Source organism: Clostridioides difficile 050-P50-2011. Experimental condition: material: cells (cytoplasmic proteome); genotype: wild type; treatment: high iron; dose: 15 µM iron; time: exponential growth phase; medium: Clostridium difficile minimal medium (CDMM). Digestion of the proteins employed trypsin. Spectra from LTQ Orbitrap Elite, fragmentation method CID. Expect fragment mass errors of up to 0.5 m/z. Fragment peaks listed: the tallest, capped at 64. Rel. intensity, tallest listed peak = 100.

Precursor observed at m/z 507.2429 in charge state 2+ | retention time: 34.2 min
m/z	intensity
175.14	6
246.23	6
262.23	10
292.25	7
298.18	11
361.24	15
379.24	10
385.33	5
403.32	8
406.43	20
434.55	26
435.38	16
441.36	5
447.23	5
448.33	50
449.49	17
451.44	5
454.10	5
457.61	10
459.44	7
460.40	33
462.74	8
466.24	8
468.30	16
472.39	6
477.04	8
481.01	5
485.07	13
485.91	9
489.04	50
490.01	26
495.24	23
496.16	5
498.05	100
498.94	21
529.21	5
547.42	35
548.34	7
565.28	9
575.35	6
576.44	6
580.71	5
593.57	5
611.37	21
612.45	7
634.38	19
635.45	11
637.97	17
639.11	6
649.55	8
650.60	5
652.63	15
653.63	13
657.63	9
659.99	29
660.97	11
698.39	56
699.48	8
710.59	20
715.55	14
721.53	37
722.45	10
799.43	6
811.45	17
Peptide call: DSLSYSDVK
Confidence in the match: 99%
Other contenders: none found
PTMs: none | Chemical formula: C43H68N10O18 | Monoisotopic mass: 1012.4713 Da | Explained intensity: 35% | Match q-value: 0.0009 | Order taken from the database: D1-S2, V8-K9
Peak labels:
y2+ +VK: 246.23
y3+ +D: 361.24
y4+ +S: 448.33
y5+ +Y: 611.37
y6+ +S: 698.39
y7+ +L: 811.45
y7++: 406.43
b4+: 403.32
b3-H2O+: 298.18
b4-H2O+: 385.33
a2+: 175.14
precursor-H2O++: 498.05
y4+ isotope: 449.49
y5+ isotope: 612.45
y6+ isotope: 699.48